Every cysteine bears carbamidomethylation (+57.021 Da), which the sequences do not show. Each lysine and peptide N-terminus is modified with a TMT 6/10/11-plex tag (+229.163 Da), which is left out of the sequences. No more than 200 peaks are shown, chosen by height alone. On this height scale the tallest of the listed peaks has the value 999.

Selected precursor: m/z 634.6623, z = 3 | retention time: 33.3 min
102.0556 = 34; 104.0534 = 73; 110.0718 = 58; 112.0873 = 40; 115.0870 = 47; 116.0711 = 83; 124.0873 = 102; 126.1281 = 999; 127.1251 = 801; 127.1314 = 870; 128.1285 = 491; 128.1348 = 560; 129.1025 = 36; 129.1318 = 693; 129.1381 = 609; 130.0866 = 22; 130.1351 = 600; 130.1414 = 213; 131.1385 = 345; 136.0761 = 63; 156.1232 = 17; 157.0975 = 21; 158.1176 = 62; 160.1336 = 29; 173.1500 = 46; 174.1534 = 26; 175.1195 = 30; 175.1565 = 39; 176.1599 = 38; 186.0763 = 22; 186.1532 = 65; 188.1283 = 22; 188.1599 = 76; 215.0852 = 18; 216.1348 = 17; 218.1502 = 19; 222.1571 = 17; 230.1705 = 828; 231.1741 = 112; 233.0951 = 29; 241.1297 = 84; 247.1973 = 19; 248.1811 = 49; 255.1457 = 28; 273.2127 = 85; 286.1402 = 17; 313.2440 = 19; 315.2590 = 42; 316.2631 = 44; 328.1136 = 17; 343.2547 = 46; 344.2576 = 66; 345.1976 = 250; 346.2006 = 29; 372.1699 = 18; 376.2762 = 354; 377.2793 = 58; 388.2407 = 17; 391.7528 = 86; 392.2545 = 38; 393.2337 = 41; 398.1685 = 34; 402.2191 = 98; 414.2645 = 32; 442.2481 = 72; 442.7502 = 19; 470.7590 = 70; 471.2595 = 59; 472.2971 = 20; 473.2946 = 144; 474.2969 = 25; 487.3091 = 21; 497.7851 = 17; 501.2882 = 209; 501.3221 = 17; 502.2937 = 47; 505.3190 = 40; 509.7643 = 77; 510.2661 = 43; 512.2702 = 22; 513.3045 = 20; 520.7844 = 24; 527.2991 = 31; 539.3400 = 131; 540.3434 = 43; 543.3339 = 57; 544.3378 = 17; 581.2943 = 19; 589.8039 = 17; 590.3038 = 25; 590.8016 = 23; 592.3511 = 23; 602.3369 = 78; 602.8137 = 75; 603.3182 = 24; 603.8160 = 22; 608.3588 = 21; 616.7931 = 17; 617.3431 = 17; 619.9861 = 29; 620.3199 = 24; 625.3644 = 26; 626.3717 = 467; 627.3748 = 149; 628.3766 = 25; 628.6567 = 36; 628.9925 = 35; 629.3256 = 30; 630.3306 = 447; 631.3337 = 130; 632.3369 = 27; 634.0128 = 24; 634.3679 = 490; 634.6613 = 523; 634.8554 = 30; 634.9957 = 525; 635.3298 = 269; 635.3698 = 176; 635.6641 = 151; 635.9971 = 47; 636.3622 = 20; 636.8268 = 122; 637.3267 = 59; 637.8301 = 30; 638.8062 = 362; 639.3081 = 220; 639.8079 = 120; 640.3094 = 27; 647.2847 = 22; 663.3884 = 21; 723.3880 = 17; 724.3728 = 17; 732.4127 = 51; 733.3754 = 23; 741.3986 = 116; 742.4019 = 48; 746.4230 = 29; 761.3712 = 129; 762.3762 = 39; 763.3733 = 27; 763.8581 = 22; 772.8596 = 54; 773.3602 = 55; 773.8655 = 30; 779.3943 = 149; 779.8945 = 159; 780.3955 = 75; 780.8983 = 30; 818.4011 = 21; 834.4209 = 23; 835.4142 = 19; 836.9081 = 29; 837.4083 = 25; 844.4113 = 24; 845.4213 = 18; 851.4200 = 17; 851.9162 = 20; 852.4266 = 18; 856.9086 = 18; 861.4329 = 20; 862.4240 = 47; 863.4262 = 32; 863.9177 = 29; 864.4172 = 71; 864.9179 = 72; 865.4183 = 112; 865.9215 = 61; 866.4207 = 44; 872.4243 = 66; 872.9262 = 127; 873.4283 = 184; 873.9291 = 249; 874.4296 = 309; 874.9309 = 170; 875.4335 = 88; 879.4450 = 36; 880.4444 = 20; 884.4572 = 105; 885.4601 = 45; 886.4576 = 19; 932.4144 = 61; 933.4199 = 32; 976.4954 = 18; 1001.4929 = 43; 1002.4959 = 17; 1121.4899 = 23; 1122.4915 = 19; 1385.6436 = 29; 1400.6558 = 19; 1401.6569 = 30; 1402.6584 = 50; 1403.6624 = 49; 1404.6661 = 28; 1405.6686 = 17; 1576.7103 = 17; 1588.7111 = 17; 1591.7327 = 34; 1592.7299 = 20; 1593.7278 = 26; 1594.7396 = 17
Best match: DGVEMTRE[+14.0157]DSYK
Match probability: 90%
Precursor mass error: +2.3 ppm
Matched intensity: 71%
Backbone bonds with an ion: 11 of 11
Protein match: Myosin-binding protein C, fast-type (Mybpc2, Q5XKE0)
Protein positions: 376-387
Neutral mass: 1900.965 Da
Marked peaks:
126.13,reporter
127.13,reporter
230.17,intact tag
127.13,reporter
129.13,reporter
129.14,reporter
130.14,reporter
128.13,reporter
635.00,precursor+++ iso1
634.66,precursor+++
128.13,reporter
626.37,y3
630.33,b4
638.81,b9++
376.28,y1
131.14,reporter
635.33,precursor+++ iso2
345.20,b1
639.31,b9++ iso1
130.14,reporter
501.29,b3
779.89,y11++ iso1
635.66,precursor+++ iso3
627.37,y3 iso1
779.39,y11++
473.29,a3
539.34,y2
631.33,b4 iso1
761.37,b5
636.83,y8++
639.81,b9++ iso2
741.40,y4
231.17,intact tag iso1
884.46,y5
402.22,b2
602.34,a4
509.76,b7++
780.40,y11++ iso2
104.05,imm M
136.08,imm Y
637.33,y8++ iso1
377.28,y1 iso1
742.40,y4 iso1
862.42,b6
502.29,b3 iso1
885.46,y5 iso1
1001.49,b7-NH3
510.27,b7++ iso1
540.34,y2 iso1
112.09,imm R-NH3
762.38,b5 iso1
628.66,precursor-H2O+++
129.10,internal GV-CO
628.99,precursor-H2O+++ iso1
102.06,imm E
863.43,b6 iso1
637.83,y8++ iso2
629.33,precursor-H2O+++ iso2
780.90,y11++ iso3
346.20,b1 iso1
233.10,internal MT
763.37,b5 iso2
640.31,b9++ iso3
632.34,b4 iso2
474.30,a3 iso1
628.38,y3 iso2
844.41,b6-H2O
520.78,y6++
834.42,a6
733.38,a5
512.27,y6-NH3++
763.86,b11++
157.10,internal GV
608.36,y3-H2O
886.46,y5 iso2
581.29,b8++
845.42,b6-H2O iso1
215.09,internal MT-H2O
724.37,y4-NH3
286.14,internal GVE
723.39,y4-H2O
1002.50,b7-NH3 iso1

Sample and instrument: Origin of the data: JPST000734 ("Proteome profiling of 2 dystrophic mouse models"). Sample from Mus musculus. The peptides come from proteins digested with trypsin. Setup: Q Exactive, HCD.